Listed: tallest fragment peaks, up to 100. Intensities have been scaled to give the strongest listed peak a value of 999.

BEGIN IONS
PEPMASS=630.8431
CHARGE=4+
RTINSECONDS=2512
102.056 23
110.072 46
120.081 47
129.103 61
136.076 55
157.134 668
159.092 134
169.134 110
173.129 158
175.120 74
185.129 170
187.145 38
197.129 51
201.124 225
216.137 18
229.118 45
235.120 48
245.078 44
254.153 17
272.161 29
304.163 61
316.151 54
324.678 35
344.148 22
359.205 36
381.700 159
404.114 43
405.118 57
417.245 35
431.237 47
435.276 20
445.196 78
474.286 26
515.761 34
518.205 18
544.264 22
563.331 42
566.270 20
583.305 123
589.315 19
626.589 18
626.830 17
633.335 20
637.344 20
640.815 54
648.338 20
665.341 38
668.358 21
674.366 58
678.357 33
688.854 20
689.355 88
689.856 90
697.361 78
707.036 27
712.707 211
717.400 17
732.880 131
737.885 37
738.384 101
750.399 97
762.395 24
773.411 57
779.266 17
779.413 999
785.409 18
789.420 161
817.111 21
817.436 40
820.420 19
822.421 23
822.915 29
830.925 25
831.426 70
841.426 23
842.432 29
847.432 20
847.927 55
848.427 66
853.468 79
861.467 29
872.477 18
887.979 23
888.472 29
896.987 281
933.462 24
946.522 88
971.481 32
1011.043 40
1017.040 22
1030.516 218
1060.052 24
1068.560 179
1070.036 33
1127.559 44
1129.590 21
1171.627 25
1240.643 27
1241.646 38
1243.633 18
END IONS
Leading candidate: AISIDEVSKLAIDVFSDRKEER [0.99]
Modifications: none
Chemical formula: C109H182N30O38
Calculated monoisotopic mass: 2519.3231 Da
Precursor error: +8.0 ppm
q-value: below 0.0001
Organism: Methanococcus maripaludis
Measured neutral mass: 2519.343 Da
Assignments:
102.056 → Imm-E
120.081 → Imm-F
157.134 → a2
173.129 → internal IS-28
175.120 → y1
185.129 → b2
201.124 → internal IS
216.137 → internal SK
245.078 → internal DE
254.153 → b3-18
272.161 → b3
304.163 → y2
316.151 → internal SID
344.148 → internal DEV
359.205 → y5(2+)
445.196 → internal SIDE
583.305 → y9(2+)
626.589 → precursor-17(4+)
640.815 → y10(2+)
674.366 → y17(3+)
688.854 → y11-17(2+)
697.361 → y11(2+)
712.707 → y18(3+)
717.400 → y5
732.880 → y12(2+)
750.399 → y19(3+)
779.413 → y20(3+)
789.420 → y13(2+)
817.111 → y21(3+)
853.468 → y14(2+)
887.979 → y15-18(2+)
888.472 → y15-17(2+)
896.987 → y15(2+)
946.522 → y16(2+)
1011.043 → y17(2+)
1060.052 → y18-17(2+)
1068.560 → y18(2+)
Probable co-eluting peptide: DLWPHLGVEYDQFIR/3 at m/z 629.99, with b2 229.118, y3 435.276, y4 563.331, y5 678.357, b6 762.395, y6 841.426

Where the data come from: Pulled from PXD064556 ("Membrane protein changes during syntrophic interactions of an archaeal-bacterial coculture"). The study's record names Nitratidesulfovibrio vulgaris str. Hildenborough and Methanococcus maripaludis S2. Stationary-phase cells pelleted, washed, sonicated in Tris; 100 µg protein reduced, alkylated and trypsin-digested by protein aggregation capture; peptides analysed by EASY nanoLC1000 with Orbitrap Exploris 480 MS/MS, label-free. Sample details: material: whole cells; medium: CCMA medium, anaerobic, 37 °C; time: stationary phase. Proteolysis: trypsin. Measured on Orbitrap Exploris 480 (HCD).